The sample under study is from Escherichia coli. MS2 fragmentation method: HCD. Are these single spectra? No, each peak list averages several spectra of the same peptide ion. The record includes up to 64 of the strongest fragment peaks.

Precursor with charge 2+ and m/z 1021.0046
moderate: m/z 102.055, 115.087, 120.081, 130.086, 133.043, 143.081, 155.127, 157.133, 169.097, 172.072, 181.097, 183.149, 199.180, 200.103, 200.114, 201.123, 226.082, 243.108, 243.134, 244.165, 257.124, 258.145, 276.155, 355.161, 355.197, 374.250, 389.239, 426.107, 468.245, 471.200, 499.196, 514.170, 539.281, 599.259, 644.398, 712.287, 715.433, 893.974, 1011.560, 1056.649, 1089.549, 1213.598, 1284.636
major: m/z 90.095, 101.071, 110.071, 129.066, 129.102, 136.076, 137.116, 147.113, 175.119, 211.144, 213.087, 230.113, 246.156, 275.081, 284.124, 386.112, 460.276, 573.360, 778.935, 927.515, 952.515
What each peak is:
* 147.113 = y1 +K
* 276.155 = y2 +E
* 389.239 = y3 +L
* 460.276 = y4 +A
* 573.360 = y5 +L
* 644.398 = y6 +A
* 715.433 = y7 +A
* 927.515 = y9 +PD
* 1213.598 = y12 +GDN
* 1284.636 = y13 +A
* 129.066 = b2 +GA
* 257.124 = b3 +Q
* 129.102 = y1-H2O
* 130.086 = y1-NH3
* 258.145 = y2-H2O
* 514.170 = b6-NH3
* 101.071 = a2
* 275.081 = internal NGC
* 284.124 = internal PDA
* 355.161 = internal PDAA
* 468.245 = internal PDAAL
* 539.281 = internal PDAALA
* 102.055 = Imm-E
Best hit: GAQNGCIIAGDNPDAALALEK 99%
Calculated mass: 2039.9946 Da | Intensity explained: 40% | Bonds covered: 12 of 20 | Source protein: Carbamoyl phosphate synthase small chain (carA, P0A6F1) | Order taken from the database: G1-A2, N4-I8, G10-N12, P13-D14